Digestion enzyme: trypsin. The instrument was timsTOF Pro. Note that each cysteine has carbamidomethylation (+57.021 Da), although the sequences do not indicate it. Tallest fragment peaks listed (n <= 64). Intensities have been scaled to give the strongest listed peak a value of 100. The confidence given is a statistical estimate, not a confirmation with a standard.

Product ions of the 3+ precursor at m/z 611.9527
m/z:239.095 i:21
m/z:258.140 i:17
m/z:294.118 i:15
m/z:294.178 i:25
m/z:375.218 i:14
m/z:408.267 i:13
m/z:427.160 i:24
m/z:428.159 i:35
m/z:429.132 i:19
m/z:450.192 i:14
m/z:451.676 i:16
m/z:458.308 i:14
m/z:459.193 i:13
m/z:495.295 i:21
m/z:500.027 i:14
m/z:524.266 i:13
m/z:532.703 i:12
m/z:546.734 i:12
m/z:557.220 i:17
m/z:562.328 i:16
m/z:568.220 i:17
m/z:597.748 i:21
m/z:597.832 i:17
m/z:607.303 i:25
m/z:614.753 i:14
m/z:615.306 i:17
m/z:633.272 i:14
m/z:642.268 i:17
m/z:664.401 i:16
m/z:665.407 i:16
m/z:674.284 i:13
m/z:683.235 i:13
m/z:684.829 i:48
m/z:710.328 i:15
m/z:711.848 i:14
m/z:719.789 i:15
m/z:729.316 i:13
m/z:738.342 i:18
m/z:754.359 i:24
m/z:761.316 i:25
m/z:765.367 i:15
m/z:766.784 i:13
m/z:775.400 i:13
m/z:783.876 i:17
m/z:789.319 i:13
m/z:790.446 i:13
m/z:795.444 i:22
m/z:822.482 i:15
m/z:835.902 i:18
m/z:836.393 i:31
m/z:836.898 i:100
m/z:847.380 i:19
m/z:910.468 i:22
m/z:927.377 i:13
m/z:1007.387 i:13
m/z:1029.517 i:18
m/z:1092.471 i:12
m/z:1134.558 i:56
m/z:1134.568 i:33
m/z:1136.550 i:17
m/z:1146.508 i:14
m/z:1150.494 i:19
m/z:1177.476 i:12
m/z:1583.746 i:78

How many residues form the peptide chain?
17 residues.

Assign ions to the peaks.
294.178: y2, 664.401: y6, 795.444: y7, 910.468: y8, 524.266: y9^2, 1134.558: y10, 684.829: y12^2, 1583.746: y15, 835.902: y16^2, 1029.517: y9-18, 427.160: internal SSHD

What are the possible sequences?
YSGSAFSSHDMGLSIFK (prob. 99%)

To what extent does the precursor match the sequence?
Since the calculated m/z is 611.9541, the error works out to -2.2 ppm.

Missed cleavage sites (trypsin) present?
There are none.